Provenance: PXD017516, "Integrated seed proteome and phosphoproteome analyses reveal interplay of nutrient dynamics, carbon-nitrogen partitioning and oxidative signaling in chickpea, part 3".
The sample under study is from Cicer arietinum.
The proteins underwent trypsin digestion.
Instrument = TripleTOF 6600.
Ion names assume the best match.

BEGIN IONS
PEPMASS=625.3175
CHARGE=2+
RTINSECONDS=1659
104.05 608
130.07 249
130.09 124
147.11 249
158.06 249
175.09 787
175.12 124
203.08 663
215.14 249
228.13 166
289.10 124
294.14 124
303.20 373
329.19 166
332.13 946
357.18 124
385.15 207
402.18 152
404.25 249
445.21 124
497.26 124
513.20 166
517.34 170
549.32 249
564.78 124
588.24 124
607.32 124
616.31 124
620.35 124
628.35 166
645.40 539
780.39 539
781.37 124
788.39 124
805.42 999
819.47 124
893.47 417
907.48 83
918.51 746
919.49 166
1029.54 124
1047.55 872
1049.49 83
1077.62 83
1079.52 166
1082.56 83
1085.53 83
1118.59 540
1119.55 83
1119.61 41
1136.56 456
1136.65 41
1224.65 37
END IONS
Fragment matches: [(147.11, "y1+"), (303.20, "y3+"), (404.25, "y4+"), (517.34, "y5+"), (645.40, "y6+"), (805.42, "y7+"), (918.51, "y8+"), (1047.55, "y9+"), (1118.59, "y10+"), (203.08, "b2+"), (332.13, "b3+"), (445.21, "b4+"), (130.09, "y1-NH3+"), (788.39, "y7-NH3+"), (1029.54, "y9-H2O+"), (1085.53, "b10-H2O+"), (175.09, "a2+"), (616.31, "precursor-H2O++"), (215.14, "int. LT"), (289.10, "int. C(cam)Q"), (402.18, "int. LC(cam)Q"), (104.05, "imm M")]
Top hit: MAELC(cam)QLTGVK
Probability: 0.99
Chemical formula: C52H92N14O17S2 | Calculated monoisotopic mass: 1248.6206 Da | Matched intensity: 64% | Bond coverage: 9 of 10 | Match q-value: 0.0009 | Neutral mass: 1248.620 Da